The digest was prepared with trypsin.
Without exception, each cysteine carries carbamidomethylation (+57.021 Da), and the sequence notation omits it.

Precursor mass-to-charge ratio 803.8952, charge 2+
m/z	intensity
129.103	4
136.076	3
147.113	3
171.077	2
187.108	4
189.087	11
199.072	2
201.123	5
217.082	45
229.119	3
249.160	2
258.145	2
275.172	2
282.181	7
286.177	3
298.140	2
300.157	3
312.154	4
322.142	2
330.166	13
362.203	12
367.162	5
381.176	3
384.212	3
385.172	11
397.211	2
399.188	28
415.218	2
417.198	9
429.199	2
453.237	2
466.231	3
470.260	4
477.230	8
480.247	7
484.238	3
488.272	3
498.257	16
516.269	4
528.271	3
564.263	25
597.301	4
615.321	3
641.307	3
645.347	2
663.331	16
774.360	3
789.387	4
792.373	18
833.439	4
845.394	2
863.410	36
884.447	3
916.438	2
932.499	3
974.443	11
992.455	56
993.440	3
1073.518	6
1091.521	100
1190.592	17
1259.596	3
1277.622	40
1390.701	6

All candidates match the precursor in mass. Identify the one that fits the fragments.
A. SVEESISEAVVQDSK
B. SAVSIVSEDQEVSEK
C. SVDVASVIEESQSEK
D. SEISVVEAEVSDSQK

Selected: D, SEISVVEAEVSDSQK. Matched b and y fragment ions: 3 for A, 2 for B, 2 for C and 17 for D.

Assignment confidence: secure
Assignments: y1 at 147.11, y2 at 275.17, y3 at 362.20, y4 at 477.23, y5 at 564.26, y6 at 663.33, y7 at 792.37, y8 at 863.41, y9 at 992.46, y10 at 1091.52, y11 at 1190.59, y12 at 1277.62, y13 at 1390.70, b2 at 217.08, b3 at 330.17, b4 at 417.20, b5 at 516.27, y1-H2O at 129.10, y2-NH3 at 258.15, y7-H2O at 774.36, y8-H2O at 845.39, y9-H2O at 974.44, y10-H2O at 1073.52, b2-H2O at 199.07, b3-H2O at 312.15, b4-H2O at 399.19, b5-H2O at 498.26, a2 at 189.09, a5 at 488.27, internal SV at 187.11, internal IS at 201.12, internal VE at 229.12, internal SVV at 286.18, internal VEA at 300.16, internal SVVE at 415.22, internal VEAE at 429.20